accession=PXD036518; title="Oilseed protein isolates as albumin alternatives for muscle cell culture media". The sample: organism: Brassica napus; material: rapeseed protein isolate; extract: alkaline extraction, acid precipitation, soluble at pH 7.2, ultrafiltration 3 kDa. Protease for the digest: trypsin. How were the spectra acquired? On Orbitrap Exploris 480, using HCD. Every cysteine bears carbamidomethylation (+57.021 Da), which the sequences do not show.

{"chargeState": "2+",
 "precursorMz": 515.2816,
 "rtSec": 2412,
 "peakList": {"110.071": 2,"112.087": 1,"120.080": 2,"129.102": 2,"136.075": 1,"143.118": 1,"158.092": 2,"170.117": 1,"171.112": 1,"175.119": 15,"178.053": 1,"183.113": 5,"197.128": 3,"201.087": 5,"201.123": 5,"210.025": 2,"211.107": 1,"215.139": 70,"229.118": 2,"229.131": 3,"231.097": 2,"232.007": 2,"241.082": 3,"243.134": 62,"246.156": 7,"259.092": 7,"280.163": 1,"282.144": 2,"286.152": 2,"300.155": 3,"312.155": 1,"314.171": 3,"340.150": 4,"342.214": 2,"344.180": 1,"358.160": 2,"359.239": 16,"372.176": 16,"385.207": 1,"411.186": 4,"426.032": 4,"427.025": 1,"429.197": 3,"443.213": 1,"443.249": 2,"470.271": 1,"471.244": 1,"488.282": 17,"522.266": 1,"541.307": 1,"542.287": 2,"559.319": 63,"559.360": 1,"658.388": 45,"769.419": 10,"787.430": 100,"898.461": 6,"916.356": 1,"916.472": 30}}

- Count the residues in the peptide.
  Length: 9 residues.

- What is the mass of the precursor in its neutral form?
  1028.549 Da, the result of (m/z minus 1.00728) times 2.

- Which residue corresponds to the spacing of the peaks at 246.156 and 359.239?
  With a residue mass of 113.084, leucine or isoleucine (L/I) matches the gap of 113.083.

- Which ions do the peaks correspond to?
  y1: 175.119
y2: 246.156
y3: 359.239
y4: 488.282
y5: 559.319
y5²⁺: 280.163
y6: 658.388
y7: 787.430
y8: 916.472
b2: 243.134
b3: 372.176
b4: 471.244
y1-NH3: 158.092
y2-NH3: 229.131
y3-NH3: 342.214
y4-H2O: 470.271
y5-H2O: 541.307
y7-H2O: 769.419
y8-H2O: 898.461
a2: 215.139
a3: 344.180
a4: 443.249
internal VA-CO: 143.118
internal VA: 171.112
internal AE: 201.087
internal EV-CO: 201.123
internal EV-H2O: 211.107
internal EV: 229.118
internal EE-CO: 231.097
internal EE-H2O: 241.082
internal EE: 259.092
internal EVA-H2O: 282.144
internal EVA: 300.155
internal AEI: 314.171
internal EEV-H2O: 340.150
internal EEV: 358.160
internal AEIA: 385.207
internal EEVA: 429.197
R-NH3 immonium: 112.087

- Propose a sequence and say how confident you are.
  LEEVAEIAR
Confidence in the match: firm

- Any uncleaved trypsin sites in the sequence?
  None present.